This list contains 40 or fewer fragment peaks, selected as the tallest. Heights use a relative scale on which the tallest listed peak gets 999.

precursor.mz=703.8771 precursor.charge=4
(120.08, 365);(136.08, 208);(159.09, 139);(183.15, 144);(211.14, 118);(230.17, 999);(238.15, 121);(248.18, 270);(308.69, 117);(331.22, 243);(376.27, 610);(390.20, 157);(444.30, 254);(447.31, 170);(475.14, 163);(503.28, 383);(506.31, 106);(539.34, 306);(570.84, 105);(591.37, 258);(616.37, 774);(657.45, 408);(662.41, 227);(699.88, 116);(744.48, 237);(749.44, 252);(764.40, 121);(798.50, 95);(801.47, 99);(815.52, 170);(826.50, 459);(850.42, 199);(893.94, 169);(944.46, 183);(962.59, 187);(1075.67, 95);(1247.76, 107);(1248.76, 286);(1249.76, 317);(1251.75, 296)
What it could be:
  (tmt)-C(cam)ILPLVTSGDEEEEK(tmt)DYK(tmt) (confidence 99%)
Chemical formula: C115[13C]12H205N24[15N]3O41S
Calculated monoisotopic mass: 2811.4821 Da
Intensity explained: 50%
Backbone bonds with an ion: 13 of 17
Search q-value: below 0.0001
From protein: Endoplasmic reticulum lectin 1 (ERLEC1, Q96DZ1)
Observed mass: 2811.479 Da
Order not fixed by the main ion series: P4-L5, G9-D10, K15-D16
Fragment ions: 230.17 (intact tag) | 616.37 (b3+) | 376.27 (y1+) | 826.50 (b5+) | 503.28 (b2+) | 539.34 (y2+) | 136.08 (Y immonium) | 850.42 (y10++) | 944.46 (y12++) | 893.94 (y11++) | 390.20 (b1+) | 764.40 (y8++) | 699.88 (y7++) | 506.31 (y4++) | 570.84 (y5++) | 798.50 (a5+)

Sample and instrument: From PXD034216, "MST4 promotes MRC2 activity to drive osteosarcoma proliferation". The sample was taken from Homo sapiens. Sample conditions: strain: SaOS-2; material: osteosarcoma cells; tmt mix: MST4 overexpression and empty vector control, three replicates each. Enzyme: trypsin. The instrument in this experiment was Orbitrap Fusion; ions were fragmented by HCD.